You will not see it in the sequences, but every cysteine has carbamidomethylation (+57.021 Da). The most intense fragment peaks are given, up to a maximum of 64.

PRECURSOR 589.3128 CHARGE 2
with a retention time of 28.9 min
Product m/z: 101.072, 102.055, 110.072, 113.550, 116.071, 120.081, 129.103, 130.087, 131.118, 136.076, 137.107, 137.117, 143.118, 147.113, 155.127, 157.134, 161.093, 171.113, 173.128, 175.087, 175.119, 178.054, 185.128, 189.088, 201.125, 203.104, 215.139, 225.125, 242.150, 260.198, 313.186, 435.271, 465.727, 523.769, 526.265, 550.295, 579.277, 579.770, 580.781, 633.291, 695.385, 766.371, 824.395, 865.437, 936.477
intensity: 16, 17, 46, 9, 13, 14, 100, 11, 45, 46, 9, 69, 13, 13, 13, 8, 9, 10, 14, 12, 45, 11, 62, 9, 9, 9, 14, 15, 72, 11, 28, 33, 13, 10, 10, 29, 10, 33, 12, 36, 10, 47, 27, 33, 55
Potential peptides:
1. LQAVTDDHIR[Label:13C(6)15N(4)] (0.99)
Mods: a heavy SILAC label on R10 | Chemical formula: C43[13C]6H82N12[15N]4O17 | Calculated mass: 1176.6127 Da | Precursor mass error: -1.4 ppm | Matched intensity: 39% | Bond coverage: 6 of 9 | Protein: Flavin reductase (NADPH) (BLVRB, P30043) | Protein positions: 125-134 | Order not shown by the fragments: L1-Q2, T5-D6, H8-I9
Assignments:
- y1, 185.13
- y3, 435.27
- y4, 550.30
- y6, 766.37
- y7, 865.44
- y8, 936.48
- b2, 242.15
- b3, 313.19
- y9-H2O^2, 523.77
- b2-NH3, 225.13
- immonium Q, 101.07
- immonium H, 110.07

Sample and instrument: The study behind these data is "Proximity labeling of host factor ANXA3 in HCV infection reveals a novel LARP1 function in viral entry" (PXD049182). Experimental condition: organism: Homo sapiens; hepatitis C virus; strain: Huh7.5; material: cell lysate streptavidin pull-down; extract: biotinylated proteins, streptavidin enrichment, in-gel trypsin digest. enzyme=trypsin. Fragmentation was carried out by HCD, with Q Exactive as the instrument.